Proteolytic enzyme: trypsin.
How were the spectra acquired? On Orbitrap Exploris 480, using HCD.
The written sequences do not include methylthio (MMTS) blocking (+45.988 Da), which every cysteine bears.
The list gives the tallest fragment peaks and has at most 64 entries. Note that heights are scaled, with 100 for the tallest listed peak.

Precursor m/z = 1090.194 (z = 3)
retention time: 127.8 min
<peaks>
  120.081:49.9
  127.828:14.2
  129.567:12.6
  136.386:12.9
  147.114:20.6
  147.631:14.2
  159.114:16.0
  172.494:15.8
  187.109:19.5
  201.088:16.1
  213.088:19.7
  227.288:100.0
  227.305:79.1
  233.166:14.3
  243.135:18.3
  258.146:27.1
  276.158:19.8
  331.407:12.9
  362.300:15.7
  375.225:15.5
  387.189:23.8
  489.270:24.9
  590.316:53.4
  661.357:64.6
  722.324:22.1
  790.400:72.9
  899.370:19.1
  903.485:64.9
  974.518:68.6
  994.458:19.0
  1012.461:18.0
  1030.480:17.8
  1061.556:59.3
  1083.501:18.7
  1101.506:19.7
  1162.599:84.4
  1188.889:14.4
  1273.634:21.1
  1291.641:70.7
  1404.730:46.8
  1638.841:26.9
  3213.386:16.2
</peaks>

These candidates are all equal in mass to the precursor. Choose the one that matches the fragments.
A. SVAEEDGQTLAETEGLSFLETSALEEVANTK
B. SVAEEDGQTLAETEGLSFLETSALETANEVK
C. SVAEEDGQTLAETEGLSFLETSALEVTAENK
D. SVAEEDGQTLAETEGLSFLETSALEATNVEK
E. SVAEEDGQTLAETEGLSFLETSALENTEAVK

D, which is SVAEEDGQTLAETEGLSFLETSALEATNVEK.

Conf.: very high, 99%
Interpreted peaks:
147.114 y1
276.158 y2
375.225 y3
489.270 y4
590.316 y5
661.357 y6
790.400 y7
903.485 y8
974.518 y9
1061.556 y10
1162.599 y11
1291.641 y12
1404.730 y13
1638.841 y15
187.109 b2
258.146 b3
387.189 b4
1030.480 b10
1101.506 b11
1273.634 y12-H2O
899.370 b9-H2O
1012.461 b10-H2O
1083.501 b11-H2O
159.114 a2
201.088 AE internal
243.135 LE internal
120.081 immonium F